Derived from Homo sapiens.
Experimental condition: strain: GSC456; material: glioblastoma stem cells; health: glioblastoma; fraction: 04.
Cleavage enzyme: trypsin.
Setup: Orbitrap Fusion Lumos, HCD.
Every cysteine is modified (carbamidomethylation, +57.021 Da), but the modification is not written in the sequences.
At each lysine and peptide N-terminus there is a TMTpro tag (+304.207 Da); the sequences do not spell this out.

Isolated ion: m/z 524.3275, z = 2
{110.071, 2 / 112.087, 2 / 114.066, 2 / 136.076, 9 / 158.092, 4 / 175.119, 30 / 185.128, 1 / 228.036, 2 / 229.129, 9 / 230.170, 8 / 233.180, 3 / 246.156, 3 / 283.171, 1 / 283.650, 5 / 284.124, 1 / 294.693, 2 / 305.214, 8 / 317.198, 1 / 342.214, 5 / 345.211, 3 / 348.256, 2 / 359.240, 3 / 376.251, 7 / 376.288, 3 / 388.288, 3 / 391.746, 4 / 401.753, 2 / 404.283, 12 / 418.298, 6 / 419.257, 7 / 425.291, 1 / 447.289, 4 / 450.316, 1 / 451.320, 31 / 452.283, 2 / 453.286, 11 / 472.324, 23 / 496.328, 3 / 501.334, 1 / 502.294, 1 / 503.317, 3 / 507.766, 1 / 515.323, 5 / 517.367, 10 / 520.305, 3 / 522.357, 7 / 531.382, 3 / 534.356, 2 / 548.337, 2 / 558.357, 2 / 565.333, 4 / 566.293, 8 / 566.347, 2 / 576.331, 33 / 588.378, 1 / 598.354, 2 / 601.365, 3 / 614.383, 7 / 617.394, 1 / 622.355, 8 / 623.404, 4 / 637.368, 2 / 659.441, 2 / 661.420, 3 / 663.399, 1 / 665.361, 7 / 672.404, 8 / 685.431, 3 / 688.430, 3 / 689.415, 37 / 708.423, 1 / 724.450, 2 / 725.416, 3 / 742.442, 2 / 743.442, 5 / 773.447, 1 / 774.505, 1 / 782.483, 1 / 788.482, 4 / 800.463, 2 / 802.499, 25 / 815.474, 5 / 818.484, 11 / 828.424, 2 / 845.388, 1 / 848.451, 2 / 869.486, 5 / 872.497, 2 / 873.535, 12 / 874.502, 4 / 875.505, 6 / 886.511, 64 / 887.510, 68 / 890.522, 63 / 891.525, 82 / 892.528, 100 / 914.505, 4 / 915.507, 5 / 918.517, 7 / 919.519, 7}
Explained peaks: 175.119 [y1 +R], 246.156 [y2 +A], 359.240 [y3 +L], 472.324 [y4 +I], 601.365 [y5 +E], 672.404 [y6 +A], 376.251 [b1 +A], 447.289 [b2 +A], 576.331 [b3 +E], 689.415 [b4 +I], 802.499 [b5 +L], 873.535 [b6 +A], 158.092 [y1-NH3], 229.129 [y2-NH3], 342.214 [y3-NH3], 348.256 [a1], 548.337 [a3], 661.420 [a4], 774.505 [a5], 515.323 [prec-H2O(2+)], 112.087 [imm R-NH3], 305.214 [cleaved tag]
Top hit: AAEILAR, likely, 65%; AAELLAR, long shot, 30%
Mass alone cannot separate the I and L versions.
Neutral mass: 1046.640 Da